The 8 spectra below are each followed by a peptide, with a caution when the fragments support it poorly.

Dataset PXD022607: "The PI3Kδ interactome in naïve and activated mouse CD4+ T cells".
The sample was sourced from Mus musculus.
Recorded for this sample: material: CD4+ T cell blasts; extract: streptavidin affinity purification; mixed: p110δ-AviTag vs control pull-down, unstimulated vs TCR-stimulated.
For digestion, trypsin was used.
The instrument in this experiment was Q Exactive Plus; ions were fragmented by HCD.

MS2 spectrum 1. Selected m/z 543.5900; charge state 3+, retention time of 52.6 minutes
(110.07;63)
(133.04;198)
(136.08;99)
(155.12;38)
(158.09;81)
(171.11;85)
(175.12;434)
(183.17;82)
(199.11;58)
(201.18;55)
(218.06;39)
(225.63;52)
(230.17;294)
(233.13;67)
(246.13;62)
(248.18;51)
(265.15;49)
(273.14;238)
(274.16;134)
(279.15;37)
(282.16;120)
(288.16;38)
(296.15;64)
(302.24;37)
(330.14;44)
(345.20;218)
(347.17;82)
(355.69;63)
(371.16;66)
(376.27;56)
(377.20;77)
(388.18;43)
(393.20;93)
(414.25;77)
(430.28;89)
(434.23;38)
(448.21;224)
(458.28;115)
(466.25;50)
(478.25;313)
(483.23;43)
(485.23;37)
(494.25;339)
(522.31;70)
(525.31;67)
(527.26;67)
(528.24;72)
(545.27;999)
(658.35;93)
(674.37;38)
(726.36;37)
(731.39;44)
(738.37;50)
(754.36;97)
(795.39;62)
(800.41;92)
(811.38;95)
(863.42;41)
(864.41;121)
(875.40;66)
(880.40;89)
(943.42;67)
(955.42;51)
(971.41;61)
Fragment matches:
y1 +R 175.12
y3 +GD 347.17
y4 +T 448.21
y5 +P 545.27
y5++ 273.14
y6 +L 658.35
y8 +GC(cam) 875.40
b1 +(tmt)-M(ox) 377.20
b2 +T 478.25
b4 +P(ox)Y 754.36
b5 +G 811.38
b6 +C(cam) 971.41
y1-NH3 158.09
y3-NH3 330.14
y5-H2O 527.26
y5-NH3 528.24
b2-CH4SO 414.25
a4 726.36
a6 943.42
internal PT-CO 171.11
internal PT 199.11
internal GC(cam) 218.06
internal PTGD 371.16
imm C(cam) 133.04
imm Y 136.08
cleaved tag 230.17
Best match: (tmt)-M(ox)TP(ox)YGC(cam)LPTGDR
Reliability: 0.70
Alternative assignments: something unlisted, probability 0.30

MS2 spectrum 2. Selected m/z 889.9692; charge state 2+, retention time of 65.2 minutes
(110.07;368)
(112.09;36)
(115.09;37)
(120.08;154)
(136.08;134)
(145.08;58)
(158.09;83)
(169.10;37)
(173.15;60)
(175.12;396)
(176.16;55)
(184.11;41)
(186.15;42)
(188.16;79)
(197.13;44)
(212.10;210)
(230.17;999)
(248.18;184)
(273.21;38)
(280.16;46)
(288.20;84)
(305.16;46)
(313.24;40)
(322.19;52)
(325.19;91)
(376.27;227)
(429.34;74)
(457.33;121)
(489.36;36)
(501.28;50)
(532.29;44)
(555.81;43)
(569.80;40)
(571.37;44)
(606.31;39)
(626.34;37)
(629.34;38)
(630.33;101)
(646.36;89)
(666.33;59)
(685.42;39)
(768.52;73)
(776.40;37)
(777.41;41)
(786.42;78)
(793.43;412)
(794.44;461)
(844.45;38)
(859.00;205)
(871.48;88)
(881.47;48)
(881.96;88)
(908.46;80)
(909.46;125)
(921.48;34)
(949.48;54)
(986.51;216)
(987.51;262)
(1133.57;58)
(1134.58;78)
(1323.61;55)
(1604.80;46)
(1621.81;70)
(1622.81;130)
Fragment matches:
y1 +R 175.12
y2 +F 322.19
y5 +PNL 646.36
y6 +F 793.43
y7 +D 908.46
b2 +(tmt)-KV 457.33
b3 +N 571.37
b4 +N 685.42
b6 +AD 871.48
b7 +D 986.51
b8 +F 1133.57
y1-NH3 158.09
y2-NH3 305.16
y4-NH3 532.29
y5-NH3 629.34
y6-NH3 776.40
a2 429.34
internal PNL 325.19
imm R-NH3 112.09
imm F 120.08
cleaved tag 230.17
b7 isotope 987.51
b8 isotope 1134.58
Best match: (tmt)-KVNNADDFPNLFR
Reliability: 0.60
Alternative assignments: K(tmt)VNNADDFPNLFR, probability 0.35
The fragments leave the site open.

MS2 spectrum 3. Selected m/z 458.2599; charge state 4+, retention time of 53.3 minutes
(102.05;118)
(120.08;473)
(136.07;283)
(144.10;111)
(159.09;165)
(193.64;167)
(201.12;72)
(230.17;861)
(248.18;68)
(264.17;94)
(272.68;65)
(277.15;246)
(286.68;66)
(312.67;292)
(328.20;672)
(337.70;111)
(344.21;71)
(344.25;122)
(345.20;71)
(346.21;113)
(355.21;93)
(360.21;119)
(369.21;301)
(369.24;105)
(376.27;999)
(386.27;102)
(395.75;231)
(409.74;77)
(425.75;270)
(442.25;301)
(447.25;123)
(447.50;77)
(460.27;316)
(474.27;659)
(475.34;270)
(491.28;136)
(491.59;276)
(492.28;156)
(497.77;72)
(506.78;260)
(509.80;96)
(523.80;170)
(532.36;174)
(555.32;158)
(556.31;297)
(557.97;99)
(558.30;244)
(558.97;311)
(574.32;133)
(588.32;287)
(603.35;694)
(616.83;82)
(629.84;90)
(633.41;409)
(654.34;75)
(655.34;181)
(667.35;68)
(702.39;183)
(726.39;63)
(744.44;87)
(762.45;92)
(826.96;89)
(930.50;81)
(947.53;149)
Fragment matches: none made
Best match: unknown

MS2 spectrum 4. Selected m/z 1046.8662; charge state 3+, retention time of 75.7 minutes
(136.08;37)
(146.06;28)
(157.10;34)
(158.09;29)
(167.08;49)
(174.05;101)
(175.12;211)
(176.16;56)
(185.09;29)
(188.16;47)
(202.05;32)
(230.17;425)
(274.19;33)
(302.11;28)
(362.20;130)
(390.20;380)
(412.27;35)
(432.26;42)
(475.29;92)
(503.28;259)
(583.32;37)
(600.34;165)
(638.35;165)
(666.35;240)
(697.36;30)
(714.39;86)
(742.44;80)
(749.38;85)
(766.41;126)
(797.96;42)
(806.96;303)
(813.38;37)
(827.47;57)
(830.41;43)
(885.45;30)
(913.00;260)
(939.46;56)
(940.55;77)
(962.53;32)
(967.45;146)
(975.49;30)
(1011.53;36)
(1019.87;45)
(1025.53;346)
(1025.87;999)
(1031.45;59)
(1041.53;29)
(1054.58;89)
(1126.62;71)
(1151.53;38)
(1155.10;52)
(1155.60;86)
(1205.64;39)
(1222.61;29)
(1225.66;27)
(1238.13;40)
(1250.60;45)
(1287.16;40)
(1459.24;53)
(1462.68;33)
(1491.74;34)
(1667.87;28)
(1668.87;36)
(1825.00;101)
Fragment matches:
y1 +R 175.12
y2 +V 274.19
y4 +GT 432.26
y6 +PA 600.34
y7 +N 714.39
y8 +L 827.47
y9 +L 940.55
y11 +GE 1126.62
y12++ +K(tmt) 742.44
y13++ +E 806.96
y15 +PD 1825.00
y15++ 913.00
y16++ +V 962.53
y18++ +PS 1054.58
b1 +(tmt)-C(cam) 390.20
b2 +L 503.28
b3 +Y 666.35
b4 +M(ox) 813.38
b5 +W(diox) 1031.45
y1-NH3 158.09
y6-NH3 583.32
y7-NH3 697.36
y13-H2O++ 797.96
y19-NH3++ 1155.10
b4-CH4SO 749.38
b5-CH4SO 967.45
b7-CH4SO 1151.53
b8-CH4SO 1250.60
b10-CH4SO 1462.68
a1 362.20
a2 475.29
a3 638.35
p-CH4SO+++ 1025.53
internal PS-CO 157.10
internal PS-H2O 167.08
internal PS 185.09
internal PDEK(tmt)GE 885.45
imm Y 136.08
cleaved tag 230.17
p-CH4SO+++ isotope 1025.87
y19-NH3++ isotope 1155.60
Best match: (tmt)-C(cam)LYM(ox)W(diox)PSVPDEK(tmt)GELLNPAGTVR
Reliability: 0.90
Explained intensity: 84%

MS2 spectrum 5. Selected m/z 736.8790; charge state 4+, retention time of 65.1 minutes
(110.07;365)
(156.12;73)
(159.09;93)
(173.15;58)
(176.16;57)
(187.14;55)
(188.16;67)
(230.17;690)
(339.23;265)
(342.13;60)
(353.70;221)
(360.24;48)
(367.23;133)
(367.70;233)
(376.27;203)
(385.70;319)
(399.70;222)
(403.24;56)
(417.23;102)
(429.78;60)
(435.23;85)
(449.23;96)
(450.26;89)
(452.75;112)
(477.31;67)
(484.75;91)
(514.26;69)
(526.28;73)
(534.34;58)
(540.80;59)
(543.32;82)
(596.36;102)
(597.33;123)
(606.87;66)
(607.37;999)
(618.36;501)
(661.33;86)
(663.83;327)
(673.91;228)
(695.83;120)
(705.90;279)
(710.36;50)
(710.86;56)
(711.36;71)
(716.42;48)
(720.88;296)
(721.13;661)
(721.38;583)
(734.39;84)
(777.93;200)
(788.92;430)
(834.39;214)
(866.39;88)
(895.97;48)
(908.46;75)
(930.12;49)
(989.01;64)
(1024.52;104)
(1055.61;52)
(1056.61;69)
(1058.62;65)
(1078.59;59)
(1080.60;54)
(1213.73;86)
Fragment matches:
y1 +K(tmt) 376.27
y3 +GY 596.36
y4++ +K(tmt) 477.31
y6 +PY 1213.73
y6++ 607.37
y9++ +PE(na)D 788.92
y9+++ 526.28
y11++ +VD 895.97
y12++ +W 989.01
y13++ +A 1024.52
b1 +(tmt)-H 367.23
b2 +M(ox) 514.26
b3 +F 661.33
b4++ +H 399.70
b5++ +V 449.23
b6++ +A 484.75
b12++ 866.39
b2-CH4SO 450.26
b3-CH4SO 597.33
b4-CH4SO 734.39
a1 339.23
p-CH4SO++++ 720.88
imm H 110.07
imm W 159.09
cleaved tag 230.17
p-CH4SO++++ isotope 721.13
p-CH4SO++++ 2nd isotope 721.38
Best match: (tmt)-HM(ox)FHVAWVDPEDPYK(tmt)GYK(tmt), carrying a sodium ion in place of a proton (+21.982 Da) at an undetermined site
Reliability: 0.90

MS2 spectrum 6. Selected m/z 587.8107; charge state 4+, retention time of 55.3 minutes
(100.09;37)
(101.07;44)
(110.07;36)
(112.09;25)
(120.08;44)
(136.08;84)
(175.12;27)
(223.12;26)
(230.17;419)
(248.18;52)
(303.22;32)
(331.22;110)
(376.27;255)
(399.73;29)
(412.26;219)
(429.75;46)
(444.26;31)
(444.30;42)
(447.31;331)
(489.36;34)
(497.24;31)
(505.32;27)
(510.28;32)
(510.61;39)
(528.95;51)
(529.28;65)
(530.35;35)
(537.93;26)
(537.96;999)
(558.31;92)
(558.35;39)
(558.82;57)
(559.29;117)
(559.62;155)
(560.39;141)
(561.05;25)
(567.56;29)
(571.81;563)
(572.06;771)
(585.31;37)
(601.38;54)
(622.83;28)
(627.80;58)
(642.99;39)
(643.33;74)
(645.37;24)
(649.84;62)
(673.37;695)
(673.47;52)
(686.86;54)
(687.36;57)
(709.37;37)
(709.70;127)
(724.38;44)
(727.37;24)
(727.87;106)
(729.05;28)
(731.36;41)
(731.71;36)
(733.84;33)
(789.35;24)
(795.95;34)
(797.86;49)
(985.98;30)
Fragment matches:
y1 +K(tmt) 376.27
y2 +A 447.31
y3 +I 560.39
y4 +L 673.47
y8++ 622.83
y9++ +Q 686.86
y10+++ +R 510.28
y11+++ +M(ox) 559.29
b1 +(tmt)-T 331.22
b2 +L 444.30
b3 +N 558.35
b4 +D 673.37
a1 303.22
a3 530.35
a4 645.37
p-CH4SO++++ 571.81
imm Q 101.07
imm R-NH3 112.09
imm Y 136.08
cleaved tag 230.17
y10+++ isotope 510.61
y11+++ isotope 559.62
p-CH4SO++++ isotope 572.06
y9++ isotope 687.36
Best match: (tmt)-TLNDM(ox)RQEYEQLIAK(tmt), carrying a sodium ion in place of a proton (+21.982 Da) at an undetermined site
Reliability: 0.90

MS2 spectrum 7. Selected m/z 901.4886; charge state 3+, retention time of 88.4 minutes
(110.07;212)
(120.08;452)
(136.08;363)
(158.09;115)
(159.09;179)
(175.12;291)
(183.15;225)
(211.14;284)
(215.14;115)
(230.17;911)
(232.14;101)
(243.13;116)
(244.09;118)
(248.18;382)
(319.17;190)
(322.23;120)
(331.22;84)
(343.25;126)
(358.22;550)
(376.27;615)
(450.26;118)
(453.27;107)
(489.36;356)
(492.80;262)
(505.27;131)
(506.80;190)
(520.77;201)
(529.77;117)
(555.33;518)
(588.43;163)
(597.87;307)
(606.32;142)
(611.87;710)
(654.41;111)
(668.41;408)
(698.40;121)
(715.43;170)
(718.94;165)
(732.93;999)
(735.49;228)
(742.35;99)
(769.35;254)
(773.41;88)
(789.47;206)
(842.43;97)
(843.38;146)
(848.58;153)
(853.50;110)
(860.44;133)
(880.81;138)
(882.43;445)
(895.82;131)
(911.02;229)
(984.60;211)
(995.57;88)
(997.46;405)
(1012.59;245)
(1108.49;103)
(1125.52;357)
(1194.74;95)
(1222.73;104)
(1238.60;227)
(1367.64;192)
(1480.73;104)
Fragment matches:
y1 +R 175.12
y2 +G 232.14
y3 +S 319.17
y5 +SV 505.27
y6 +T 606.32
y7 +M(diox) 769.35
y8 +I 882.43
y9 +D 997.46
y10 +Q 1125.52
y11 +L 1238.60
y12 +E 1367.64
y13 +L 1480.73
b1 +(tmt)-T 331.22
b4 +LRD 715.43
b4++ 358.22
b6++ +PS 450.26
b7 +L 1012.59
b7++ 506.80
b8++ +P 555.33
b9 +L 1222.73
b9++ 611.87
b10++ +L 668.41
b11++ +E 732.93
b12++ +L 789.47
b13++ +Q 853.50
b14++ +D 911.02
y1-NH3 158.09
y10-NH3 1108.49
b4-NH3 698.40
b7-NH3 995.57
a7 984.60
a9 1194.74
p-NH3+++ 895.82
internal LP-CO 183.15
internal LP 211.14
internal LE-CO 215.14
internal LE 243.13
internal QD 244.09
internal PLLE 453.27
cleaved tag 230.17
Best match: (tmt)-TLRDPSLPLLELQDIM(diox)TSVSGR
Reliability: 0.90
Explained intensity: 66%

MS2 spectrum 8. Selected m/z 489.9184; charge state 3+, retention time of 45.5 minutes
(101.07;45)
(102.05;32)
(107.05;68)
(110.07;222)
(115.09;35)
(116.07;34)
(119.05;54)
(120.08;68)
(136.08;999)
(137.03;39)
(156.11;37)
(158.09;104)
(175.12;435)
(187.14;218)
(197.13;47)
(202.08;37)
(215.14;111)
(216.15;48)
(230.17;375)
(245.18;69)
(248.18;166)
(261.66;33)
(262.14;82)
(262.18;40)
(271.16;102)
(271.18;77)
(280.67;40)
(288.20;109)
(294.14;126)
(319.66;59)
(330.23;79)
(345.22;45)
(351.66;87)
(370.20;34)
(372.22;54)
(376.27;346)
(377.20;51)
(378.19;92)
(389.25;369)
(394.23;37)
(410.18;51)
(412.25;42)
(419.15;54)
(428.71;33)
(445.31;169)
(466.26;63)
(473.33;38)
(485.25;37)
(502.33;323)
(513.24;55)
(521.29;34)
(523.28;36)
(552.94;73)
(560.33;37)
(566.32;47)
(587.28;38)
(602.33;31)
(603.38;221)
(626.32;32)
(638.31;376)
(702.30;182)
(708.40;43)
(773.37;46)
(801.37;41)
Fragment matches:
y1 +R 175.12
y2 +L 288.20
y3 +T 389.25
y4 +L 502.33
y5 +T 603.38
b1 +(tmt)-M(ox) 377.20
b3 +H(ox)G 587.28
b3++ 294.14
b4 +D 702.30
b4++ 351.66
y1-NH3 158.09
y2-NH3 271.18
y3-NH3 372.22
b2-CH4SO 466.26
b3-CH4SO 523.28
b5-CH4SO 801.37
b9-H2O++ 638.31
internal TL-CO 187.14
internal TL-H2O 197.13
internal TL 215.14
imm H 110.07
imm Y 136.08
cleaved tag 230.17
Best match: (tmt)-M(ox)H(ox)GDYTLTLR
Reliability: 0.75
Alternative assignments: something unlisted, probability 0.25